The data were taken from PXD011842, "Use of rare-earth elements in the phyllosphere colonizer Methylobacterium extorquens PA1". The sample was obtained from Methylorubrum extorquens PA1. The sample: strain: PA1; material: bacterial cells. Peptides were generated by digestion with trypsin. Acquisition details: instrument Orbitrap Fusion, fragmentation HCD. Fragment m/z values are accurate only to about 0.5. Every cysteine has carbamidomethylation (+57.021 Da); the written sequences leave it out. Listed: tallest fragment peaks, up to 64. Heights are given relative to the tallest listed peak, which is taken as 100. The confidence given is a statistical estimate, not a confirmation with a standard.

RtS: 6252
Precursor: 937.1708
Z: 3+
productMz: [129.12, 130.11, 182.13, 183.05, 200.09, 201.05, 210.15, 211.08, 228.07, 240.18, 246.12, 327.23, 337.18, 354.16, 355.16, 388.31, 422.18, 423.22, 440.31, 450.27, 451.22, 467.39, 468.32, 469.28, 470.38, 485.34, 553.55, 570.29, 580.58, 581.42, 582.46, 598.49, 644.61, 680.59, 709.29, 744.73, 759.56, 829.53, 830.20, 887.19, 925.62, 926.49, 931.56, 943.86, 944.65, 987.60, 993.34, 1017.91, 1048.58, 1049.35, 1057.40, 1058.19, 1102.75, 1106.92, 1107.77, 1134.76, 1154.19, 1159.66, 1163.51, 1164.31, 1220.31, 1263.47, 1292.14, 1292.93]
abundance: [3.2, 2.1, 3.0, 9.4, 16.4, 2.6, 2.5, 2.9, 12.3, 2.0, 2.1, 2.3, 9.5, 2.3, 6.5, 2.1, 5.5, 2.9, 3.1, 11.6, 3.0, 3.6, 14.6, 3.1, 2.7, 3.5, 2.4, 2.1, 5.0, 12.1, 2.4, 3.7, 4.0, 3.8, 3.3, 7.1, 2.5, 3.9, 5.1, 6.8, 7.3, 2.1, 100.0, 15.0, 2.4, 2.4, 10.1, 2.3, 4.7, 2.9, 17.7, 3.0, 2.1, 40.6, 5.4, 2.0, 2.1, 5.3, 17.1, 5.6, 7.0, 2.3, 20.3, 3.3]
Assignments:
129.12: y1-H2O
200.09: a2
210.15: b2-H2O
211.08: b2-NH3
228.07: b2
246.12: y2
354.16: b4-H2O
355.16: b4-NH3
388.31: y4
468.32: b5-NH3
469.28: b5-NH3 isotope
485.34: b5
581.42: b6-NH3
582.46: b6-NH3 isotope
644.61: y14++
829.53: y18++
887.19: y19++
943.86: y20++
987.60: y11
993.34: y21++
1057.40: y22++
1106.92: y23++
1159.66: y13
1163.51: y24++
1263.47: y26++
1292.14: y27++
Peptide candidates: {"QVGSLIVQVLDGIAEKGDGGDAAVEAAVK": "99%"}
Mods: none | Chemical formula: C121H205N33O43 | Theoretical neutral mass: 2808.4869 Da | Precursor mass error: +1.3 ppm | Share of listed intensity explained: 48% | Cleavages seen: 14 of 28 | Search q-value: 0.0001 | Source protein: Serine hydroxymethyltransferase (glyA, A9VYW6) | Location: 392-420 | Species: Methylorubrum extorquens | Residues whose order the peaks leave open: Q1-V2, S4-L5, G12-E15, G17-D18, G19-E25, V28-K29